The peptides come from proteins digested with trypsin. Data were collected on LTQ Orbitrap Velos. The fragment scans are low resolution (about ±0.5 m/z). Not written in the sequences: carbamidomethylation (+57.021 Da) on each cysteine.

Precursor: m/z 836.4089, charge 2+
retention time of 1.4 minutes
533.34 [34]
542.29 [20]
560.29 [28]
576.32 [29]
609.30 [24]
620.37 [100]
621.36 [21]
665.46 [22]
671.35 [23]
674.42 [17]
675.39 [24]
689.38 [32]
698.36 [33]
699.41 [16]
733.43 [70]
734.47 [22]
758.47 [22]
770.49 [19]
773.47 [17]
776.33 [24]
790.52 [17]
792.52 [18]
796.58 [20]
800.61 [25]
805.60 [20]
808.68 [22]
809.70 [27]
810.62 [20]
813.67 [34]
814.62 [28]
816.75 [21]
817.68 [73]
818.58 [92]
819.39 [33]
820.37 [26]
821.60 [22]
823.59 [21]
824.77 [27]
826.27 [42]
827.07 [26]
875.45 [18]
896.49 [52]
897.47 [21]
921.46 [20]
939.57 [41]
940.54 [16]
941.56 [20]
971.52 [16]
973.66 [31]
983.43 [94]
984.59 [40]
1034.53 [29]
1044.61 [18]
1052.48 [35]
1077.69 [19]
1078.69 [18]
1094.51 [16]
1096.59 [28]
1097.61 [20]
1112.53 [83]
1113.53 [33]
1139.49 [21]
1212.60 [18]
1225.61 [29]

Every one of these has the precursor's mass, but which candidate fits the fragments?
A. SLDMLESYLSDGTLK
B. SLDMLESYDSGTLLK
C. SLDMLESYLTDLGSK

Choice A, SLDMLESYLSDGTLK. In terms of matched b and y ions, the counts are 14 for A, 10 for B and 12 for C.

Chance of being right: 99%
Peak labels:
533.34,y5
542.29,b5-H2O
560.29,b5
620.37,y6
621.36,y6 13C
671.35,b6-H2O
689.38,b6
733.43,y7
734.47,y7 13C
776.33,b7
896.49,y8
897.47,y8 13C
921.46,b8-H2O
939.57,b8
940.54,b8 13C
983.43,y9
984.59,y9 13C
1034.53,b9-H2O
1052.48,b9
1094.51,y10-H2O
1112.53,y10
1113.53,y10 13C
1139.49,b10
1225.61,y11